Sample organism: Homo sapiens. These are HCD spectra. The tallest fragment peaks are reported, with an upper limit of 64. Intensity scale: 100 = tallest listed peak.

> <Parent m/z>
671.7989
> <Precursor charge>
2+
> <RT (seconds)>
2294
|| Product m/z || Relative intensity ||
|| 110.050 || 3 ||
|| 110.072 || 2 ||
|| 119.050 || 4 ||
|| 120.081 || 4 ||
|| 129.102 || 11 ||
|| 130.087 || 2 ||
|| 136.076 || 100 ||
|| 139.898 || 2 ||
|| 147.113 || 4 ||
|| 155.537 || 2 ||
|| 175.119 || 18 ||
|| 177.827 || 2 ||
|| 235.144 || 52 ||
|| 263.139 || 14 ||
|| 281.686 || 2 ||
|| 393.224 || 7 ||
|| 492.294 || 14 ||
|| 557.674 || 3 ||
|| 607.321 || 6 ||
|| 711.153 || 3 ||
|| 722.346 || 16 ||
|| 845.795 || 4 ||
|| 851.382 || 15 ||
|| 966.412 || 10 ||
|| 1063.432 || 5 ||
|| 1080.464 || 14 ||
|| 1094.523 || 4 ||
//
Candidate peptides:
- VYNDEDDVFAR, 0.99
Error: -0.3 ppm | Intensity explained: 85% | Organism: Homo sapiens | Residues whose order the peaks leave open: V1-Y2, F9-A10
What each peak is: 175.119 y1 +R, 393.224 y3 +FA, 492.294 y4 +V, 607.321 y5 +D, 722.346 y6 +D, 851.382 y7 +E, 966.412 y8 +D, 1080.464 y9 +N, 263.139 b2 +VY, 1063.432 y9-17, 235.144 a2, 120.081 imm. F, 136.076 imm. Y